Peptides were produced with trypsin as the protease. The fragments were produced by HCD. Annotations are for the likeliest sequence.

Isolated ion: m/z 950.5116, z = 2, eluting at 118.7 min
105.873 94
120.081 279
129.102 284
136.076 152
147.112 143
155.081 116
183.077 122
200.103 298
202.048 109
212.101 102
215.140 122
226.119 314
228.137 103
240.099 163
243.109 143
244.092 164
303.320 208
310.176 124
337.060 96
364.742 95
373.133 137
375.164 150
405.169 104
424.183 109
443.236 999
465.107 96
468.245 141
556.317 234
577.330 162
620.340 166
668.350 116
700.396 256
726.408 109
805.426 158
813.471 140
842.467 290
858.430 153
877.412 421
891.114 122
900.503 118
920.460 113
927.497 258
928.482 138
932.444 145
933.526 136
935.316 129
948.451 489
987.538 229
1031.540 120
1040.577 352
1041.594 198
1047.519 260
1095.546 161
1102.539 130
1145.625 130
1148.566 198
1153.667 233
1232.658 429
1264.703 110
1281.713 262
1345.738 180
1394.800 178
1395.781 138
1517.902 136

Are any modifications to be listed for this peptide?
No, none to report.

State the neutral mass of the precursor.
Evaluating 2 × (m/z − 1.00728) gives 1899.009 Da.

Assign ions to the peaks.
147.112 = y1 +K; 468.245 = y4 +YAS; 805.426 = y7 +HSL; 1145.625 = y10 +NII; 1345.738 = y12 +IS; 842.467 = y15^2 +PQL; 668.350 = b6; 1232.658 = b11; 129.102 = y1-H2O; 900.503 = y8-H2O; 424.183 = b4-H2O; 136.076 = imm. Y

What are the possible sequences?
1. ESPQLISNIIHSLYASK [very high, 99%]

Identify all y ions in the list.
y1, y4, y7, y10, y12 and y15.

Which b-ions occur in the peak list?
b6 and b11.

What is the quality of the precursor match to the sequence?
The calculated m/z comes out at 950.5124, for an error of -0.8 ppm.

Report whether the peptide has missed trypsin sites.
There are none.